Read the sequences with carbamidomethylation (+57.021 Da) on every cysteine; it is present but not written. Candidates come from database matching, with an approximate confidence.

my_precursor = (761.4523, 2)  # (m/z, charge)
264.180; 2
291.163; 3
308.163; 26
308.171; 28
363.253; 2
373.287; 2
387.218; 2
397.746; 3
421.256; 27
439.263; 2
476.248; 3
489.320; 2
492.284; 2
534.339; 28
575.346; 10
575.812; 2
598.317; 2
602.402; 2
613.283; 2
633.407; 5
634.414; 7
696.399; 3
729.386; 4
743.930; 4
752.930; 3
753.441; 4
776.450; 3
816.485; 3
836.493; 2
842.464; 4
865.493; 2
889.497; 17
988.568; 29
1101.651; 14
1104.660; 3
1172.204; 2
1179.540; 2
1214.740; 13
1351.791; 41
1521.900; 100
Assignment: AVHLIVNSLSDLLK
Reliability: very high
Alternative assignments: none in contention
Molecular formula: C69H120N18O20
Calculated monoisotopic mass: 1520.8926 Da
Precursor mass error: -1.7 ppm
Intensity explained: 75%
Bond coverage: 6 of 13
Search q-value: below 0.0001
Annotated peaks: y_5 at 575.35, y_8 at 889.50, y_9 at 988.57, y_10 at 1101.65, y_11 at 1214.74, y_12 at 1351.79, b_3 at 308.17, b_4 at 421.26, b_5 at 534.34, b_6 at 633.41, prec at 1521.90

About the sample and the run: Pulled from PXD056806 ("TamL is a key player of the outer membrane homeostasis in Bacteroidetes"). Biological source: Flavobacterium johnsoniae. Conditions of this sample: medium: CYE medium. The sample was digested using trypsin. Mass spectrometer used: timsTOF Pro.